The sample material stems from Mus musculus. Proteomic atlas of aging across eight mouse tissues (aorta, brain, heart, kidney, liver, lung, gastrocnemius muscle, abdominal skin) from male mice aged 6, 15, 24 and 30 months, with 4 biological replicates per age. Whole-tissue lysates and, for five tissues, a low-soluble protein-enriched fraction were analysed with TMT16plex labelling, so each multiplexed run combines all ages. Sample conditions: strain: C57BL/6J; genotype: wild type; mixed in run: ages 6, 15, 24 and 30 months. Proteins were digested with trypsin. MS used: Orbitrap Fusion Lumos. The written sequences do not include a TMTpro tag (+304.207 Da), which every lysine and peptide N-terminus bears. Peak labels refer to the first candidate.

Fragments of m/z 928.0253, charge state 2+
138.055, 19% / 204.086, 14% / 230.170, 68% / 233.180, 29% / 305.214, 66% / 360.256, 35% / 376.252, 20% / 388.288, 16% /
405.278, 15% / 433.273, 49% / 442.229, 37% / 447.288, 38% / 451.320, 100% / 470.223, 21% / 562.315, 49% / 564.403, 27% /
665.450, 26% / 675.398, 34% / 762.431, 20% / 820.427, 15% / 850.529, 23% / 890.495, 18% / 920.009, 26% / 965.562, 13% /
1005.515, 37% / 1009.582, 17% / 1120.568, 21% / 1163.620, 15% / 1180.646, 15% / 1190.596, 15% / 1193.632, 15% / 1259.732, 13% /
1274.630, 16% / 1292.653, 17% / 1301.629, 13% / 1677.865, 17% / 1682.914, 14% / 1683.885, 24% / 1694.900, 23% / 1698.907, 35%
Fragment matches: 451.320 y1 +K; 564.403 y2 +L; 665.450 y3 +T; 850.529 y5 +NA; 965.562 y6 +D; 1180.646 y8 +SQ; 433.273 b1 +Q; 562.315 b2 +E; 675.398 b3 +L; 762.431 b4 +S; 890.495 b5 +Q; 1005.515 b6 +D; 1190.596 b8 +NA; 1163.620 y8-17; 405.278 a1; 305.214 tag ion
Best hit: QELSQDNATLK 99%
PTMs: only the fixed ones | Elemental formula: C67[13C]14H137N17[15N]4O27 | Matched intensity: 48% | Bonds covered: 9 of 10 | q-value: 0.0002 | Neutral mass: 1854.036 Da | Residues the ladder does not order: N7-A8